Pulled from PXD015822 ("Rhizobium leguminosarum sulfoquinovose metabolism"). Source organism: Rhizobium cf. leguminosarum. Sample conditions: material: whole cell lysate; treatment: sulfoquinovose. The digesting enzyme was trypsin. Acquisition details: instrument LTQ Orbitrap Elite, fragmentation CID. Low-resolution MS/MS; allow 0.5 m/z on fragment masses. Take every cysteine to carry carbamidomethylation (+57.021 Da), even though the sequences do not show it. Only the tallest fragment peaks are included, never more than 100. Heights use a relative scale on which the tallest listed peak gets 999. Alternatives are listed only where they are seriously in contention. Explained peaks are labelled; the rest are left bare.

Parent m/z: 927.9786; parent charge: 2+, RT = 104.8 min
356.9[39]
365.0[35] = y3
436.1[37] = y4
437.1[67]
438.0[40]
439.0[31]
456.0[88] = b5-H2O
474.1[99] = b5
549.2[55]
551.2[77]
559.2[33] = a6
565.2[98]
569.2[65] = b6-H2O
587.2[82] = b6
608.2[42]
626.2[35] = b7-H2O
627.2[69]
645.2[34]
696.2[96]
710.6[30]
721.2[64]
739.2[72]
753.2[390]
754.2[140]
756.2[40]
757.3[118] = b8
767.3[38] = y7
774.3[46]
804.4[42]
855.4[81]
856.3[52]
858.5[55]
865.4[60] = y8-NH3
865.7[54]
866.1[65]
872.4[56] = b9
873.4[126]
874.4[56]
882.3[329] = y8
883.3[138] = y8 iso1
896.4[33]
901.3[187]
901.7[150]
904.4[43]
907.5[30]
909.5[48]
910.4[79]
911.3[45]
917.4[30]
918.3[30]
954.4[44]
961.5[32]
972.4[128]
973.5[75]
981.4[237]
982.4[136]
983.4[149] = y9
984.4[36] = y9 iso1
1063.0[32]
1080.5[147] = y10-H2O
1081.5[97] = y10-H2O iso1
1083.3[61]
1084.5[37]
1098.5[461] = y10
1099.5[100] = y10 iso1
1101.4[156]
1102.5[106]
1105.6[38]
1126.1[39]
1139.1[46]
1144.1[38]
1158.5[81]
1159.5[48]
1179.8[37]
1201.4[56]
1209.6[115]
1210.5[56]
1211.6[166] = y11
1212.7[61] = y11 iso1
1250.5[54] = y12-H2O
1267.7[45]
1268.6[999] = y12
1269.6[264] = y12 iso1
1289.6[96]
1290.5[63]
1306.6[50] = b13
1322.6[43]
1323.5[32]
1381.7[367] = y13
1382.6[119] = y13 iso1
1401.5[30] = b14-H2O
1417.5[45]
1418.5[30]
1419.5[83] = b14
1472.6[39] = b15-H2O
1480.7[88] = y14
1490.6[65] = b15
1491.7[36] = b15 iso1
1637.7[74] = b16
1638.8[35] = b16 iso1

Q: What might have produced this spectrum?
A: STGEVIGLDTDFALAFAK - firm

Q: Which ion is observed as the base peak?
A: The annotation at m/z 1268.6 is y12, which stands for the last 12 residues (GLDTDFALAFAK), charge 1+.

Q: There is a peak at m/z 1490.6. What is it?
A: The signal at m/z 1490.6 is annotated b15: the first 15 residues (STGEVIGLDTDFALA), charge 1+.